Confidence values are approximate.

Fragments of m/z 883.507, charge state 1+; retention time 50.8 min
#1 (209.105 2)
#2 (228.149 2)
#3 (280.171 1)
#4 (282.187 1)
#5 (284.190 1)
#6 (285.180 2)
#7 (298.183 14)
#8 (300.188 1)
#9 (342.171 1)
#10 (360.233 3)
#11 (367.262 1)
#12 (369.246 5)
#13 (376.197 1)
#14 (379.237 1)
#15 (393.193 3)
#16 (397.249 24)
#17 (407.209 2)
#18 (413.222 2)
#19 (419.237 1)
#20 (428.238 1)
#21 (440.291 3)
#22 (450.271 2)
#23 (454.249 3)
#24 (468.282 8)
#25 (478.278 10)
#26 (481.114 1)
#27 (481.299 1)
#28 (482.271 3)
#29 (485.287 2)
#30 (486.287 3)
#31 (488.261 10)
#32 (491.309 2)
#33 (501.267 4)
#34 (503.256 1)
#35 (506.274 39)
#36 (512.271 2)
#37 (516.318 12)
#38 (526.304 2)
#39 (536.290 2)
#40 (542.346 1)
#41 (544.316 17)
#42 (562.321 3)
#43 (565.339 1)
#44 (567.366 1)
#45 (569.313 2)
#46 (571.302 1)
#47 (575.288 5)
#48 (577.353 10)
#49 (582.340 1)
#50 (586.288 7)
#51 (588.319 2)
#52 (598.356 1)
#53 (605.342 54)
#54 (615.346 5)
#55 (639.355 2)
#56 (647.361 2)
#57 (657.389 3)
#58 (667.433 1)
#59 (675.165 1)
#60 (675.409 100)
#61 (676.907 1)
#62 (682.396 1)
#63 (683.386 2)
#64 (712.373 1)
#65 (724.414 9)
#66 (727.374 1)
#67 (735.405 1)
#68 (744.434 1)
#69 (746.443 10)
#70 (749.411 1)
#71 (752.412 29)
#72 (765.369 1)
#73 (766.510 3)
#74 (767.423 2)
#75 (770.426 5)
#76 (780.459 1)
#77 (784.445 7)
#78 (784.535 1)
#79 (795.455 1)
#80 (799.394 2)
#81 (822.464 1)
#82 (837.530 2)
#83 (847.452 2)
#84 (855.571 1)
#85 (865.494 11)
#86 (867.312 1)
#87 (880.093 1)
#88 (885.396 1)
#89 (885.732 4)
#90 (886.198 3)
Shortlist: {"HAPSIVFI": "very high, 99%"}
Elemental formula: C43H66N10O10
Monoisotopic mass: 882.4963 Da
Explained intensity: 66%
Backbone bonds with an ion: 6 of 7
Protein match: 26S proteasome regulatory subunit 4 (PSMC1, P62191)
Neutral mass: 882.500 Da
Labelled peaks:
209.105	b2+
282.187	internal-SIV-H2O
300.188	internal-SIV
360.233	y3-H2O+
393.193	b4+
397.249	internal-PSIV
478.278	a5+
488.261	b5-H2O+
506.274	b5+
544.316	internal-PSIVF
577.353	a6+
605.342	b6+
657.389	y6-H2O+
675.409	y6+
724.414	a7+
746.443	y7+
752.412	b7+
865.494	precursor-H2O+

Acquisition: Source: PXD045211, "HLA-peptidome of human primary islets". Species sampled: Homo sapiens. Recorded for this sample: material: pancreatic islets; clinical group: non-diabetic donor; treatment: none (untreated); extract: HLA class I-bound peptides (W6/32 immunoprecipitation). The peptides under study were measured in the absence of a protease digestion step. Mass spectrometer used: timsTOF SCP.